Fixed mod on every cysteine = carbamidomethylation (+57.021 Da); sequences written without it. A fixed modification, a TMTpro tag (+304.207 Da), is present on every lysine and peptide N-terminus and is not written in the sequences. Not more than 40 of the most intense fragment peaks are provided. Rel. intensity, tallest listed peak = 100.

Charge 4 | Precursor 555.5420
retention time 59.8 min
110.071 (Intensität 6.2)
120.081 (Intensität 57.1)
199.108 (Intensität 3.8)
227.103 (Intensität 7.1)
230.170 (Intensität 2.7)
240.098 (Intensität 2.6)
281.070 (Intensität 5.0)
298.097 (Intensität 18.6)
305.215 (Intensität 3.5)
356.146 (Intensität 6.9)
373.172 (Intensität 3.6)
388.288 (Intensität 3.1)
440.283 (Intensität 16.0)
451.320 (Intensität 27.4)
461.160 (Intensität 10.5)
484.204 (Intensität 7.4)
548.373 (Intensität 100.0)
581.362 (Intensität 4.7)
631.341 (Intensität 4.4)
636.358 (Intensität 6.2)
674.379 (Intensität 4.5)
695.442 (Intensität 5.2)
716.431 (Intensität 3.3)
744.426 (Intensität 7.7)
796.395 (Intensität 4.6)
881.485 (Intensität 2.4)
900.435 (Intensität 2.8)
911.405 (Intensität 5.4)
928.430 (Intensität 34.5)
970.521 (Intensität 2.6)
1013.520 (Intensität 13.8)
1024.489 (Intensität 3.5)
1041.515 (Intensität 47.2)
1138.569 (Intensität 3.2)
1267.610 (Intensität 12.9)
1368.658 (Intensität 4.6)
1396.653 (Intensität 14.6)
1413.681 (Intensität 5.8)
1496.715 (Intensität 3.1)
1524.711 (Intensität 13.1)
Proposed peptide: CHYYLPEEQFPK 0.99
Modifications: only the fixed ones; Chemical formula: C91[13C]14H153N19[15N]4O27S; Monoisotopic mass: 2218.1378 Da; Error: +0.5 ppm; Intensity explained: 76%; Bond coverage: 8 of 11; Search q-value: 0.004; Organism: Rattus norvegicus; Measured neutral mass: 2218.139 Da; Specificity: one end was not made by the enzyme; Stretches of unproven order: C1-Y4
Fragment ions: immonium H (110.071); immonium F (120.081); int. PE-CO (199.108); int. PE (227.103); tag ion (305.215); int. PEE (356.146); y1 (451.320); int. PEEQ (484.204); y2 (548.373); y3 (695.442); a4 (900.435); b4 (928.430); a5 (1013.520); b5 (1041.515); b6 (1138.569); b7 (1267.610); a8 (1368.658); b8 (1396.653); a9 (1496.715); b9 (1524.711)

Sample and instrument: organism=Rattus norvegicus. Peptides were produced with trypsin as the protease. Instrument for these spectra: Q Exactive HF.